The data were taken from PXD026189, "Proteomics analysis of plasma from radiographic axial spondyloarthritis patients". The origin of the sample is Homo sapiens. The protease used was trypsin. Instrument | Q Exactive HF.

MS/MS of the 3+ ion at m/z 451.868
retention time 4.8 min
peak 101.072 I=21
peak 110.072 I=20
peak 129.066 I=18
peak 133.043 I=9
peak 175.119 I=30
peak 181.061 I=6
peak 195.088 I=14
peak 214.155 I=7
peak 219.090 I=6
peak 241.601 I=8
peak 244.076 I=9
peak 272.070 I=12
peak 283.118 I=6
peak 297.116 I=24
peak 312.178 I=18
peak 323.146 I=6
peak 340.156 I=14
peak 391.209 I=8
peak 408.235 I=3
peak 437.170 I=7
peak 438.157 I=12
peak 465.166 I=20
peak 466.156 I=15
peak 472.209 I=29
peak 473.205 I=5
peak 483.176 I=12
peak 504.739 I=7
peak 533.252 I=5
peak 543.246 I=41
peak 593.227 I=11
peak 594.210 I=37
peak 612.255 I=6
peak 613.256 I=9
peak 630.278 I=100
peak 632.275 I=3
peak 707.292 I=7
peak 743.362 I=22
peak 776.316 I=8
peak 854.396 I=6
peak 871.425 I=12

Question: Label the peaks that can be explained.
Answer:
101.072  a1
110.072  immonium H
133.043  immonium C(cam)
175.119  y1
195.088  int GH
272.070  b2-NH3
297.116  b5-H2O(2+)
312.178  y2
323.146  int GHQ
465.166  b4-H2O
472.209  y3
483.176  b4
504.739  y8(2+)
533.252  y9(2+)
543.246  y4
593.227  b5-H2O
594.210  b5-NH3
613.256  y5-NH3
630.278  y5
707.292  b6-NH3
743.362  y6
854.396  y7-NH3
871.425  y7

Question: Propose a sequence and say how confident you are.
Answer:
1) QC(cam)GHQISAC(cam)HR	99%